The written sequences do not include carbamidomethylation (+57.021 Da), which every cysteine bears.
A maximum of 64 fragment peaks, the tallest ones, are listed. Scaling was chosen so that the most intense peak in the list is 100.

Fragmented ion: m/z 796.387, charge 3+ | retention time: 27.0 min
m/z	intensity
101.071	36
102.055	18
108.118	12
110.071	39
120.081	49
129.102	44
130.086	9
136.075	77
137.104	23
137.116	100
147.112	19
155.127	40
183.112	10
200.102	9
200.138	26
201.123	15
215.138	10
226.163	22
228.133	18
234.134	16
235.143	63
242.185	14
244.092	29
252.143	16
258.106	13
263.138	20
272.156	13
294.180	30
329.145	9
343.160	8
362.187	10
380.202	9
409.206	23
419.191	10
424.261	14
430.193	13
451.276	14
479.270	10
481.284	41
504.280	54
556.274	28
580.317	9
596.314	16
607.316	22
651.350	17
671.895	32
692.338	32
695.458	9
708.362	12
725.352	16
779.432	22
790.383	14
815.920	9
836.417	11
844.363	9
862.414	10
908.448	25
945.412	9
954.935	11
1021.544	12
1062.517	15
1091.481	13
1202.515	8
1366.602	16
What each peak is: {"y1": 155.127, "y2": 226.163, "y4": 424.261, "y5": 481.284, "y6": 596.314, "y7": 725.352, "y8": 862.414, "y10": 1091.481, "y12": 1366.602, "y17++": 954.935, "b2": 252.143, "b3": 380.202, "b4": 479.270, "b5": 580.317, "b6": 651.350, "b8": 908.448, "b9": 1021.544, "y1-H2O": 137.116, "y11-NH3": 1202.515, "b2-H2O": 234.134, "b3-H2O": 362.187, "b16-NH3++": 945.412, "a4": 451.276, "precursor-H2O+++": 790.383, "internal AQE": 329.145, "internal DQV": 343.160, "internal TAQE": 430.193, "Imm-Q": 101.071, "Imm-E": 102.055, "Imm-H": 110.071, "Imm-F": 120.081}
Best candidate: K(+8)DQVTAQEIFQDNHEDGPTAK(+8) [99%]
PTMs: a heavy SILAC label on K1 and a heavy SILAC label on K21
Matched intensity: 46%
Cleavages seen: 15 of 20
Organism: Homo sapiens
Observed mass: 2386.139 Da
Order not fixed by the main ion series: K1-D2, Q7-E8, F10-Q11, D12-N13, P18-T19

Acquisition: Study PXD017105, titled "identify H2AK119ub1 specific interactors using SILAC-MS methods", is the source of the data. Sampled organism(s): Homo sapiens. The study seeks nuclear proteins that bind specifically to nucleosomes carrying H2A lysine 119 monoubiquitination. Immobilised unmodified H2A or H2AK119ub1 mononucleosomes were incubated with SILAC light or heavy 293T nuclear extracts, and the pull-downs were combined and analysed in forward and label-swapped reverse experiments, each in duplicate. Conditions of this sample: strain: HEK293T; material: nuclear extract pull-down; extract: mononucleosome pull-down, in-gel digest; bait: H2AK119ub1 mononucleosome and unmodified H2A mononucleosome mixed. Cleaved with trypsin. Acquisition: HCD on Q Exactive.